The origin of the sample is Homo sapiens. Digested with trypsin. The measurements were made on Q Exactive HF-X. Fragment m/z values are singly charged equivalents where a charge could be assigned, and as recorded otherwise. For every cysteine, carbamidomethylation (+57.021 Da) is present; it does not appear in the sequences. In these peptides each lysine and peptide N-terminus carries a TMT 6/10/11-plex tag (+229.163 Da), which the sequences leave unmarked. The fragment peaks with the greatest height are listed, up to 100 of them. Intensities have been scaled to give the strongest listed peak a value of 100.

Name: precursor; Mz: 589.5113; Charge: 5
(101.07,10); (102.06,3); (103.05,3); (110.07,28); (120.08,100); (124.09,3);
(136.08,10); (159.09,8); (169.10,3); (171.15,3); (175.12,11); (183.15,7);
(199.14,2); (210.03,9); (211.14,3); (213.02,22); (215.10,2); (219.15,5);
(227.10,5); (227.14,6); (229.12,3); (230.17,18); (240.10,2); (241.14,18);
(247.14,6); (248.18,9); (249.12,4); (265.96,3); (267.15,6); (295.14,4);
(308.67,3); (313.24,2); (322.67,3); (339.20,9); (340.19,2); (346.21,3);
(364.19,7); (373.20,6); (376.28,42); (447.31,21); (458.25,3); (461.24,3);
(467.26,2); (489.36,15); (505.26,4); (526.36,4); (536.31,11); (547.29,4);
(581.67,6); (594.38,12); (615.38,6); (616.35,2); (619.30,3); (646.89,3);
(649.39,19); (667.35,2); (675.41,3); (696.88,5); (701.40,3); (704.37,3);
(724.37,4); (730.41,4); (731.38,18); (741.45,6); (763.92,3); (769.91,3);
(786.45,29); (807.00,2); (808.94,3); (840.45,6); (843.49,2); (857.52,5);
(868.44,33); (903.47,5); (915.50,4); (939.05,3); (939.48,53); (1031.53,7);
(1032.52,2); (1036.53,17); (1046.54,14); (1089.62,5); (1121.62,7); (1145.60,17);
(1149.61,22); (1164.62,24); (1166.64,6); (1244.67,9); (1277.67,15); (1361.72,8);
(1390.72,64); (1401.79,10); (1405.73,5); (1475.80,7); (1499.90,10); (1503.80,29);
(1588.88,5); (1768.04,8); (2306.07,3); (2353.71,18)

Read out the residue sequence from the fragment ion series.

The precursor is at m/z 589.5113, its charge is 5+, and its neutral mass is 2942.520 Da.

The y ladder begins at 19.018 (water plus a proton) and is read from the C-terminus:
y1 376.28: +357.26 = K(+229.16)
y2 489.36: +113.08 = L/I
y3 649.39: +160.03 = C(+57.02)
y4 786.45: +137.06 = H
y5 915.50: +129.05 = E
y6 1046.54: +131.04 = M
y7 1145.60: +99.06 = V
y8 1244.67: +99.07 = V
Going from the last y ion to the whole peptide (MH+): 1698.86 = a gap that this step does not resolve

We read the b series from the N-terminus, starting from a proton (1.007):
b? 616.35: +615.34 = a gap that this step does not resolve
b? 731.38: +115.03 = D
b? 868.44: +137.06 = H
b? 939.48: +71.04 = A
b? 1036.53: +97.05 = P
b? 1149.61: +113.08 = L/I
b? 1277.67: +128.06 = Q
b? 1405.73: +128.06 = Q

From b 1405.73, y 1244.67 and the neutral mass: 294.13 = possibly F + F

These singly charged ions give only part of the sequence: <gap 615.34>DHAPLQQ<gap 294.13>VVMEHCLK. Any L could be I.

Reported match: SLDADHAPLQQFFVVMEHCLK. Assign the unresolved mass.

[+229.1629]-SLDA weighs 615.343, for the gap of 615.34.
FF weighs 294.137, for the gap of 294.13.
Calculated mass 2942.519 Da; observed 2942.520 Da.

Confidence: 0.99
Labelled peaks: 101.07: imm. Q | 102.06: imm. E | 110.07: imm. H | 120.08: imm. F | 169.10: AP internal | 171.15: VV-28 internal | 183.15: PL-28 internal | 199.14: VV internal | 211.14: PL internal | 219.15: FV-28 internal | 229.12: LD internal | 230.17: whole tag | 247.14: FV internal | 267.15: FF-28 internal | 295.14: FF internal | 339.20: PLQ internal | 346.21: FVV internal | 376.28: y1 | 458.25: y5^2 | 461.24: b7-18^2 | 467.26: PLQQ internal | 489.36: y2 | 616.35: b4 | 649.39: y3 | 731.38: b5 | 769.91: y10^2 | 786.45: y4 | 840.45: a6 | 868.44: b6 | 915.50: y5 | 939.48: b7 | 1036.53: b8 | 1046.54: y6 | 1121.62: a9 | 1145.60: y7 | 1149.61: b9 | 1244.67: y8 | 1277.67: b10 | 1405.73: b11